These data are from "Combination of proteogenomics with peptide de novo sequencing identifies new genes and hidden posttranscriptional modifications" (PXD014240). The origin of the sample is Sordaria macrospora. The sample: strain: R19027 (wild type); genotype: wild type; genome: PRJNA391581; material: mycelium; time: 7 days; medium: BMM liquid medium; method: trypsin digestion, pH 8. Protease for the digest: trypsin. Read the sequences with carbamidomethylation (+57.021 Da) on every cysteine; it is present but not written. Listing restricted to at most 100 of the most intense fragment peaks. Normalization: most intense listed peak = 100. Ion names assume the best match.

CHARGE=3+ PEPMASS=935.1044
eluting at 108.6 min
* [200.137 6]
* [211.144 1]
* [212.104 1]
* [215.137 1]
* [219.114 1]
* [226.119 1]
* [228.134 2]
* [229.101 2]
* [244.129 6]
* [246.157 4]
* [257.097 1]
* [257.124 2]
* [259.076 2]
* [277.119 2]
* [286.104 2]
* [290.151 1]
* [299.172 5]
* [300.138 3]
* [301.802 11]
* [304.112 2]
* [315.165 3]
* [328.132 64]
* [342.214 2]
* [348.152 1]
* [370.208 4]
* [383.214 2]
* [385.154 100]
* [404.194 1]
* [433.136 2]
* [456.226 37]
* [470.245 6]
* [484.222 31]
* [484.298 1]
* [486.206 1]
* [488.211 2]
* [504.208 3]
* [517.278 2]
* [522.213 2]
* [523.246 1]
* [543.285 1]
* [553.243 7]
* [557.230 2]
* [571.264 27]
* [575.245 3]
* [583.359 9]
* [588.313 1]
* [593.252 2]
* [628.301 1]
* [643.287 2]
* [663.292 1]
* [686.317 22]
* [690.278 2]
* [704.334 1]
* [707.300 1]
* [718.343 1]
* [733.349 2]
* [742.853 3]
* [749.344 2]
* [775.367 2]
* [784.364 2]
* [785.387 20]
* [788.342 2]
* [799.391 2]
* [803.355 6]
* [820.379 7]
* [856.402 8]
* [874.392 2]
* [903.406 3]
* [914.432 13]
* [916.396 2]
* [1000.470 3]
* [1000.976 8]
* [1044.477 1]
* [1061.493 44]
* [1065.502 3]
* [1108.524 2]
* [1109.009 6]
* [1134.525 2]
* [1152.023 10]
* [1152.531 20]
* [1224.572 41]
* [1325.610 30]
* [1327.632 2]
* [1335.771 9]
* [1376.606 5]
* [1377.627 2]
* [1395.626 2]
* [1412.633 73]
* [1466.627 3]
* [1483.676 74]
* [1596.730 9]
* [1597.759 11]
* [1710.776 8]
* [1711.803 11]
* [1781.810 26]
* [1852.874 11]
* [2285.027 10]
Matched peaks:
- NL-CO internal, 200.137
- GVS-H2O internal, 226.119
- NL internal, 228.134
- GVS internal, 244.129
- y_2, 246.157
- AAN internal, 257.124
- EF internal, 277.119
- SSE-H2O internal, 286.104
- FAA internal, 290.151
- ANL internal, 299.172
- SSE internal, 304.112
- AGVS internal, 315.165
- EFA internal, 348.152
- AANL internal, 370.208
- y_3, 383.214
- FAAN internal, 404.194
- y_4, 470.245
- y_6, 686.317
- y_13-H2O²⁺, 733.349
- y_7, 785.387
- y_23³⁺, 820.379
- y_8, 914.432
- y_18²⁺, 1000.470
- y_9-NH3, 1044.477
- y_9, 1061.493
- y_20²⁺, 1108.524
- y_21²⁺, 1152.023
- y_21²⁺ 13C, 1152.531
- y_10, 1224.572
- y_11, 1325.610
- y_12-NH3, 1395.626
- y_12, 1412.633
- y_13-NH3, 1466.627
- y_13, 1483.676
- y_15, 1710.776
- y_16, 1781.810
- y_17, 1852.874
- y_21-H2O, 2285.027
Top hit: CLAGVSSEFAANLASTYFEVDTSHAR
P(correct): 99%
Modified residues: only the fixed ones; Monoisotopic mass: 2802.2919 Da; Error: -0.2 ppm; Matched intensity: 52%; Bond coverage: 18 of 25; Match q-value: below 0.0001; Protein match: Uncharacterized protein (SMACR_08935, A0A8S8ZPW9); Position in protein: 345-370; Species: Sordaria macrospora; Measured neutral mass: 2802.291 Da; Order not fixed by the main ion series: C1-A3, G4-V5, S7-E8, N12-L13, D21-T22, A25-R26